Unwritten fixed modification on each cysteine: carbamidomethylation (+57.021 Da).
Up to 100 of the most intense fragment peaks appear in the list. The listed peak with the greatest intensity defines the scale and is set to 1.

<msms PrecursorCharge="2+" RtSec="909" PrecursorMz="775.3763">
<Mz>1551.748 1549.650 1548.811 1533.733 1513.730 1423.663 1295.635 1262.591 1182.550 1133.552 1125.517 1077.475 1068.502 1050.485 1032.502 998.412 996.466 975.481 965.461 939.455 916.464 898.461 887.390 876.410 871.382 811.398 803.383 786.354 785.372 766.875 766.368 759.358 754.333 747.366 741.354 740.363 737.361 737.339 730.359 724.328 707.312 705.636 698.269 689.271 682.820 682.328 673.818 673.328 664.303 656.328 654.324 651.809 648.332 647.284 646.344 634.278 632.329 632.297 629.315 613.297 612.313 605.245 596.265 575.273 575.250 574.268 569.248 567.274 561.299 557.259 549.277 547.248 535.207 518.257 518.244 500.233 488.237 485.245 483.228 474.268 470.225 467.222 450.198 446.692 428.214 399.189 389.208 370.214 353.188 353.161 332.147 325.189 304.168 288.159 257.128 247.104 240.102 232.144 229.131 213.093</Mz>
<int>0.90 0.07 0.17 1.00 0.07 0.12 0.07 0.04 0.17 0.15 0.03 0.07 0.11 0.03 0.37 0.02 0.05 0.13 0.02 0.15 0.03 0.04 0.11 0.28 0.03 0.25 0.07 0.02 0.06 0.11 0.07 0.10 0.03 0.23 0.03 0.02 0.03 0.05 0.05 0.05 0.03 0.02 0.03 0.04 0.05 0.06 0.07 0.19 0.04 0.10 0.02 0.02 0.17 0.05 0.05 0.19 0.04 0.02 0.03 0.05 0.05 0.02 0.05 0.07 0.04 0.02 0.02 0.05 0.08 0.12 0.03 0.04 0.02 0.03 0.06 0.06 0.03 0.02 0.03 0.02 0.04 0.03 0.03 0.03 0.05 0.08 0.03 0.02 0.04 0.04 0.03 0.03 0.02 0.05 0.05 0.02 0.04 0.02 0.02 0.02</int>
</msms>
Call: SVTETGVELSNEER (prob. 99%)
Modifications: none
Matched intensity: 34%
Fragment assignments:
- 304.168: y_2
- 547.248: y_4
- 634.278: y_5
- 747.366: y_6
- 876.410: y_7
- 975.481: y_8
- 488.237: y_8++
- 1032.502: y_9
- 1133.552: y_10
- 567.274: y_10++
- 1262.591: y_11
- 682.328: y_12++
- 288.159: b_3
- 518.244: b_5
- 575.273: b_6
- 803.383: b_8
- 916.464: b_9
- 673.328: y_12-H2O++
- 673.818: y_12-NH3++
- 399.189: b_4-H2O
- 500.233: b_5-H2O
- 557.259: b_6-H2O
- 656.328: b_7-H2O
- 785.372: b_8-H2O
- 898.461: b_9-H2O
- 766.368: parent-H2O++
- 766.875: parent-NH3++
- 332.147: internal TET

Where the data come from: The digestion used trypsin. Data were collected on timsTOF Pro.